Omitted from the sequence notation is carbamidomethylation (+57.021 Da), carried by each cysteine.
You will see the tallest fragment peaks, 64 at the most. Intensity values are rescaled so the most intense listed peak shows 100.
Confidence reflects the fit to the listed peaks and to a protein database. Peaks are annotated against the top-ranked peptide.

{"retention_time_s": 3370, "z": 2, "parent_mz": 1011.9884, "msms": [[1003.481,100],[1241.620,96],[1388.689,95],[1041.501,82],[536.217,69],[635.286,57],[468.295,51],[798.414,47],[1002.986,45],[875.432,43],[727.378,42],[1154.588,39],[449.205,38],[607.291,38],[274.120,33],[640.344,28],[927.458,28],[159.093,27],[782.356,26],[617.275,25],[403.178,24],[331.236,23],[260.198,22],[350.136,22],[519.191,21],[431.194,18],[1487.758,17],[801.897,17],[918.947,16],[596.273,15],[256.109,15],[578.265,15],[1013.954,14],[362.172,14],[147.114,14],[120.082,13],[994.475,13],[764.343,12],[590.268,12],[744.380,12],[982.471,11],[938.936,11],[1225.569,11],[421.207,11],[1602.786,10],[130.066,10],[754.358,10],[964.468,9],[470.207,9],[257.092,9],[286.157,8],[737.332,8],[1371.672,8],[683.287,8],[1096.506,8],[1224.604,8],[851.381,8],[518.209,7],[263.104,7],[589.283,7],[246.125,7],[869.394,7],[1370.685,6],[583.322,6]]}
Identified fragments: prec-NH3^2 (1003.481), y12 (1241.620), y13 (1388.689), y10 (1041.501), b4 (536.217), b5 (635.286), y4 (468.295), y8 (798.414), prec-H2O^2 (1002.986), y16^2 (875.432), y7 (727.378), y11 (1154.588), internal-SFDV (449.205), a5 (607.291), b2 (274.120), y6 (640.344), y9 (927.458), W immonium (159.093), b6 (782.356), b5-H2O (617.275), b3-H2O (403.178), y3 (331.236), y2 (260.198), internal-SFD (350.136), y14 (1487.758), y15^2 (801.897), y17^2 (918.947), b2-H2O (256.109), internal-FDV (362.172), y1 (147.114), F immonium (120.082), b6-H2O (764.343), y14^2 (744.380), b8 (982.471), b17^2 (938.936), b10 (1225.569), y15 (1602.786), a6 (754.358), b8-H2O (964.468), y13-NH3 (1371.672), b9 (1096.506), y12-NH3 (1224.604), b7-H2O (851.381), b4-H2O (518.209), internal-FD (263.104), a2 (246.125), b7 (869.394), y13-H2O (1370.685), y5 (583.322)
Best hit: WSFDVFSLNEASGDHALK
Chance of being right: 0.99
Modifications: none; Calculated monoisotopic mass: 2021.9483 Da; Error: +6.9 ppm; Backbone bonds with an ion: 17 of 17; Protein's organism: Homo sapiens

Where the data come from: The sample was prepared from Homo sapiens. The enzyme used for digestion was trypsin. Fragmentation mode: HCD.